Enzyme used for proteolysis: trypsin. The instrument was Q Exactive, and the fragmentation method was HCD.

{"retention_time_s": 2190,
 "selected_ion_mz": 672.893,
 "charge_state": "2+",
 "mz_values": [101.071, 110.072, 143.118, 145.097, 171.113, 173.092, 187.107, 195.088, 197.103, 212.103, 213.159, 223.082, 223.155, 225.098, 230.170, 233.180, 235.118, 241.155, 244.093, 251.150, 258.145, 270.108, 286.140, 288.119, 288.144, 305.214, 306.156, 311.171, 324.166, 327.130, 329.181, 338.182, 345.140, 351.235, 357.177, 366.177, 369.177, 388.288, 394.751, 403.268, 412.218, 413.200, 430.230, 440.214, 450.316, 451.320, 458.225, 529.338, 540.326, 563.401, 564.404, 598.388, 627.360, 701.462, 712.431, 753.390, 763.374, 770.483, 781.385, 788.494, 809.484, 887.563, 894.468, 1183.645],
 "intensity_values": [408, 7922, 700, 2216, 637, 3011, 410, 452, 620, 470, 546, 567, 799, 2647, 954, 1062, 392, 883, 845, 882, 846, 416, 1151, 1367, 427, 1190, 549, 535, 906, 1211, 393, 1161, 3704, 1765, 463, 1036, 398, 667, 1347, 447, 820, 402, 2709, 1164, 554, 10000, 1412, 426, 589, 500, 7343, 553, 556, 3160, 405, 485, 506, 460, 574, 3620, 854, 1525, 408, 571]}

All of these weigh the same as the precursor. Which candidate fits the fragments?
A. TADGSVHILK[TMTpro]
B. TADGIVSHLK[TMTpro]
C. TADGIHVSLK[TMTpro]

B fits best. b and y ion matches: 8 for A, 12 for B and 10 for C.

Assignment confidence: near certain, 99%
Matched peaks:
immonium H	110.07
int. GI-CO	143.12
a2	145.10
int. GI	171.11
b2	173.09
int. VS	187.11
int. SH-CO	197.10
int. IV	213.16
int. HL-CO	223.16
int. SH	225.10
int. ADG	244.09
int. HL	251.15
b3-H2O	270.11
int. DGI	286.14
b3	288.12
intact tag	305.21
int. VSH-H2O	306.16
int. VSH	324.17
b4-H2O	327.13
int. SHL	338.18
b4	345.14
int. ADGI	357.18
a5	430.23
b5-H2O	440.21
y1	451.32
b5	458.23
y7++	529.34
y2	564.40
y3	701.46
a8	753.39
b8-H2O	763.37
y4-H2O	770.48
b8	781.39
y4	788.49
y5	887.56
b9	894.47